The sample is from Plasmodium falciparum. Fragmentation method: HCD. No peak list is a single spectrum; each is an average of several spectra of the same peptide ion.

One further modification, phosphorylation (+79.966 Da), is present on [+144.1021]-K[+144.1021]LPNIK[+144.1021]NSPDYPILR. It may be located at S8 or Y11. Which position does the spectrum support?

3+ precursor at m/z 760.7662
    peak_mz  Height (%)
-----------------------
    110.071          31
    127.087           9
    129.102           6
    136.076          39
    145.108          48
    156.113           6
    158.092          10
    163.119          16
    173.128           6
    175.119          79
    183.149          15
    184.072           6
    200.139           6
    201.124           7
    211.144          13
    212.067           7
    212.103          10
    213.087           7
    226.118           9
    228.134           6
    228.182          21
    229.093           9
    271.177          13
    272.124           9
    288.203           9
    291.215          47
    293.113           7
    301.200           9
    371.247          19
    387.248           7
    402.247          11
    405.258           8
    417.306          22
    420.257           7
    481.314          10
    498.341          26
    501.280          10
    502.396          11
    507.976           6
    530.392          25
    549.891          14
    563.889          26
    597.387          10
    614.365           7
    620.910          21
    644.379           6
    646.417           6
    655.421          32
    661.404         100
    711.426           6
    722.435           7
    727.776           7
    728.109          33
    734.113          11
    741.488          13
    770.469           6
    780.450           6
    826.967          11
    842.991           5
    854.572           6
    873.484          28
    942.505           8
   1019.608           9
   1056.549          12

S8 fits y5 at 661.404 and y7 at 873.484; the alternative, Y11, fails to. S8 bears the modification, and the peptide is [+144.1021]-K[+144.1021]LPNIK[+144.1021]NS[+79.9663]PDYPILR.

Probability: 99%
Assigned peaks: {"y1 +R": 175.119, "y2 +L": 288.203, "y4 +PI": 498.341, "y5 +Y": 661.404, "y7 +PD": 873.484, "b1 +[+144.1021]-K[+144.1021]": 417.306, "b2 +L": 530.392, "b4 +PN": 741.488, "b4(2+)": 371.247, "b5 +I": 854.572, "b6(2+) +K[+144.1021]": 563.889, "b7(2+) +N": 620.910, "y1-17": 158.092, "y2-17": 271.177, "y4-17": 481.314, "y5-17": 644.379, "y8-98": 942.505, "y9-98": 1056.549, "y13-98(2+)": 826.967, "b8-98(2+)": 655.421, "b11-98(2+)": 842.991, "a2": 502.396, "p-98(3+)": 728.109, "int(LP-28)": 183.149, "int(NI-28)": 200.139, "int(LP)": 211.144, "int(PN)": 212.103, "int(PD)": 213.087, "int(NI)": 228.134, "int(K[+144.1021]N)": 387.248, "int(PNIK[+144.1021])": 597.387, "int(PNIK[+144.1021]N)": 711.426, "immonium Y": 136.076, "tag ion": 145.108}